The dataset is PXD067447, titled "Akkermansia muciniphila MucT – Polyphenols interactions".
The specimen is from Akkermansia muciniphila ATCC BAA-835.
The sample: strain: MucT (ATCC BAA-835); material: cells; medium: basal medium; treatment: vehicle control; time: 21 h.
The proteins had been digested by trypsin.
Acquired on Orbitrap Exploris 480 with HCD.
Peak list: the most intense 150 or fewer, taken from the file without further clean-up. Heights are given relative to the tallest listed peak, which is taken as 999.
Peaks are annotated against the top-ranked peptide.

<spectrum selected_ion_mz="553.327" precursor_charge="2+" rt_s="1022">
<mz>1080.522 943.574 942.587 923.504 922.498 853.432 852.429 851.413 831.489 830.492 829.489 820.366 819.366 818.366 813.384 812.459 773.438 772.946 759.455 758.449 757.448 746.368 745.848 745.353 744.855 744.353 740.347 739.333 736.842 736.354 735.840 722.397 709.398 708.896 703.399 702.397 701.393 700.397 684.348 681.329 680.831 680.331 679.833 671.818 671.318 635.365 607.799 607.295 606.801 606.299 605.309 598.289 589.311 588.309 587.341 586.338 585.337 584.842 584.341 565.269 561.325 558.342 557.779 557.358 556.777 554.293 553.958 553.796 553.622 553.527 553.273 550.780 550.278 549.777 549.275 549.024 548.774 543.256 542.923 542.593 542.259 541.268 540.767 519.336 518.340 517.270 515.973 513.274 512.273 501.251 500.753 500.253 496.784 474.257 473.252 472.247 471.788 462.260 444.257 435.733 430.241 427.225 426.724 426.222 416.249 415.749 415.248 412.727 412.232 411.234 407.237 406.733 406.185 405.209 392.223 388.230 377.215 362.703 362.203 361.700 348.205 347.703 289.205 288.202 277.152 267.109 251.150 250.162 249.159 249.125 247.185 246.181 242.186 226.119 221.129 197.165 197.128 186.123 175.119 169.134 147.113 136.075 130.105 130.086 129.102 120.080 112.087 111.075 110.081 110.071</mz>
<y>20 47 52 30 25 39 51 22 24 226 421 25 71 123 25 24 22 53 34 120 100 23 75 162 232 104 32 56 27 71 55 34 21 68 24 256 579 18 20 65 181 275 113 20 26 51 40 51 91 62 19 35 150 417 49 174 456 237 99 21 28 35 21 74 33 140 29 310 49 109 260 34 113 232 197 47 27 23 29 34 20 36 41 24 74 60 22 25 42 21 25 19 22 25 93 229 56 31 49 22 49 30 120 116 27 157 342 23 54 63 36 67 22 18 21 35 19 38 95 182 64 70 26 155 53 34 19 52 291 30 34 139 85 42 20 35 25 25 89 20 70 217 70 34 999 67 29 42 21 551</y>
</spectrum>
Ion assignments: 175.119: y1 +R; 388.230: y3 +NV; 517.270: y4 +E; 588.309: y5 +A; 701.393: y6 +L; 829.489: y7 +K; 415.248: y7++; 471.788: y8++ +L; 277.152: b2 +YL; 812.459: y7-NH3; 406.733: y7-NH3++; 700.397: b6-H2O; 249.159: a2; 112.087: imm(R-NH3); 136.075: imm(Y); 250.162: a2 M+1; 407.237: y7-NH3++ M+1; 415.749: y7++ M+1; 416.249: y7++ M+2; 589.311: y5 M+1; 702.397: y6 M+1; 703.399: y6 M+2; 830.492: y7 M+1; 831.489: y7 M+2
Possible sequences: {"YLKLAENVR": "90%"}
Formula: C50H84N14O14 | Matched intensity: 27% | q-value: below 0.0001 | Protein's organism: Akkermansia muciniphila